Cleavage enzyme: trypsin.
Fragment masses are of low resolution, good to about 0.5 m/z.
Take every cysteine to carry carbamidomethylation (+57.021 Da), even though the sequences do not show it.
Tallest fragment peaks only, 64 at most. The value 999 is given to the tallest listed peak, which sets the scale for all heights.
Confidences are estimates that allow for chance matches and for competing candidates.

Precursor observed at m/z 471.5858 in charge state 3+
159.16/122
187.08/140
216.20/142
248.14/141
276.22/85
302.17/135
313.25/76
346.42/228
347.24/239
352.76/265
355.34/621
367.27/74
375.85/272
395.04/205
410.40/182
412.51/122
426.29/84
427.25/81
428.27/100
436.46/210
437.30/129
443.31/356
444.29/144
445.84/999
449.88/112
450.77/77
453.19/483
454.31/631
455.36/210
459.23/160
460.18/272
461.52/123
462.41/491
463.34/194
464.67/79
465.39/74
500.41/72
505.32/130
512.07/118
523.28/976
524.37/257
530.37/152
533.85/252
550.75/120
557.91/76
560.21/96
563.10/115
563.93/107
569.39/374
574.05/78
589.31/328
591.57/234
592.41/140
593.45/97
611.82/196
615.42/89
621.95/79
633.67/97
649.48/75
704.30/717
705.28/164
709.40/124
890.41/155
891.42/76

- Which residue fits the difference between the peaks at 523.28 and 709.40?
  That is a gap of 186.12, so it matches tryptophan (W) (residue mass 186.08).

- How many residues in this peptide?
  12 residues.

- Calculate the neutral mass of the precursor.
  Evaluating 3 × (m/z − 1.00728) gives 1411.736 Da.

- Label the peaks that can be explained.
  {"276.22": "y2 +EK", "347.24": "y3 +A", "460.18": "y4 +L", "589.31": "y5 +E", "704.30": "y6 +D", "352.76": "y6 2+", "890.41": "y7 +W", "445.84": "y7 2+", "550.75": "y9 2+ +PI", "313.25": "b3 +QLA", "523.28": "b5 +PI", "709.40": "b6 +W", "355.34": "b6 2+", "533.85": "b9 2+ +DEL", "569.39": "b10 2+ +A", "505.32": "b5-H2O", "159.16": "imm(W)", "524.37": "b5 iso1", "705.28": "y6 iso1", "891.42": "y7 iso1"}

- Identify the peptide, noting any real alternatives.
  QLAPIWDELAEK (prob. 0.99)

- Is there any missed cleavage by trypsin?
  No missed sites.

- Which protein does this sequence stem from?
  Protein disulfide-isomerase (CGI_10026048, K1Q6X5), residues 397 to 408; number of other genes with the same peptide: 6.

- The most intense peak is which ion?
  mz=445.84; ion=y7 2+; description=the last 7 residues (WDELAEK), charge 2+

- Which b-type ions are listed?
  b3, b5, b6, b9 and b10.